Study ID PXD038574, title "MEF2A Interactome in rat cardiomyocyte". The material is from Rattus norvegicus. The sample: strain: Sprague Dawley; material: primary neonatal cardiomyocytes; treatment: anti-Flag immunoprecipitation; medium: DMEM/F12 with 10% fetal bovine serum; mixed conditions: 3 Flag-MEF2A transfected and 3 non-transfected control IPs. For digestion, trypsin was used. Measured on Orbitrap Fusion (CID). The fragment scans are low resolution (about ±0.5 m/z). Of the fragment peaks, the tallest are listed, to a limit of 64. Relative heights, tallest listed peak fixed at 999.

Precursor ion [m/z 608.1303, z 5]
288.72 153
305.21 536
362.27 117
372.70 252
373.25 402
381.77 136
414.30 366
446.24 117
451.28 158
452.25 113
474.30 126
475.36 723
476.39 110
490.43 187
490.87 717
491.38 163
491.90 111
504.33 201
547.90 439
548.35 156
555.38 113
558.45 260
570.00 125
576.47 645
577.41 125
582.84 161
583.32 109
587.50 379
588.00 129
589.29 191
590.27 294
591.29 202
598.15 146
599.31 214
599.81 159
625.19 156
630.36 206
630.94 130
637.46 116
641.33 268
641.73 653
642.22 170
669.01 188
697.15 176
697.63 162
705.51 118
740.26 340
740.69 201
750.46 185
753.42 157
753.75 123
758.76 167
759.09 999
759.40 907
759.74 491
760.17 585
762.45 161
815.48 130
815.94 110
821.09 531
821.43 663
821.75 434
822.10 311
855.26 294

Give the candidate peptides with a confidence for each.
* [iTRAQ8plex]-GITWGEDTLMEYLENPK[iTRAQ8plex]K[iTRAQ8plex] (0.99)

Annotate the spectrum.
{"451.28": "y1", "490.87": "y3(2+)", "547.90": "y4(2+)", "587.50": "y9(3+)", "740.26": "y13(3+)", "759.09": "y14(3+)", "821.43": "y15(3+)", "362.27": "b1", "475.36": "b2", "576.47": "b3", "762.45": "b4", "476.39": "b2 M+1", "577.41": "b3 M+1"}

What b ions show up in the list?
b1, b2, b3 and b4.